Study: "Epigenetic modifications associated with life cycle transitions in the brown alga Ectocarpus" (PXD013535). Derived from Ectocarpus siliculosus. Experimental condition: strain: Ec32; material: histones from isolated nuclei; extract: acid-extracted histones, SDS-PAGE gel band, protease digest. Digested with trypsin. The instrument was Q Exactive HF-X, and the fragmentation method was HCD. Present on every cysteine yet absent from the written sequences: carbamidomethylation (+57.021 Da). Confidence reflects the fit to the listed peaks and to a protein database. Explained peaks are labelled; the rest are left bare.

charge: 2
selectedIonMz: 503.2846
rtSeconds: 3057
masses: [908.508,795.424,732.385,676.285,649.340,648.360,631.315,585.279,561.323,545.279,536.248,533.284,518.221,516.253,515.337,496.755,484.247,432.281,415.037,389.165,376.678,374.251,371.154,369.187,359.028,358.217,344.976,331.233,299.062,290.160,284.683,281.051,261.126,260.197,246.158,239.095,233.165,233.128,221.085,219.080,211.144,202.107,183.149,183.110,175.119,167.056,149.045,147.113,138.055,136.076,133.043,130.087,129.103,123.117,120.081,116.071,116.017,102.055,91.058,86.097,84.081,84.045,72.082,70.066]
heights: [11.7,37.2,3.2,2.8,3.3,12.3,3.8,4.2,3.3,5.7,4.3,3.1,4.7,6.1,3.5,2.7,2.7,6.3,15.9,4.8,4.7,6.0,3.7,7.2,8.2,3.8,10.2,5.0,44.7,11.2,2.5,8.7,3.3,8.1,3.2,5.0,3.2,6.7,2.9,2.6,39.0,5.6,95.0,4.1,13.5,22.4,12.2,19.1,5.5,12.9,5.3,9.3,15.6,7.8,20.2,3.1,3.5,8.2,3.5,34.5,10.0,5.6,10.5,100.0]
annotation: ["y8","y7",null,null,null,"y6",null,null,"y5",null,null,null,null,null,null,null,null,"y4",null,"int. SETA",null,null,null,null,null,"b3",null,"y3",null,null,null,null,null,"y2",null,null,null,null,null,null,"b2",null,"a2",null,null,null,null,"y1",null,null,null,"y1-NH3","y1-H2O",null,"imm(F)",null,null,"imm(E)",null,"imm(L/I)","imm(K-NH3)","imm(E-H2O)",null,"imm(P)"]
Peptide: PLFSETAIK - 99%
Modifications: none
Elemental formula: C47H76N10O14
Calculated monoisotopic mass: 1004.5542 Da
Precursor mass error: +0.4 ppm
Backbone bonds with an ion: 8 of 8
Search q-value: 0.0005
Order taken from the database: none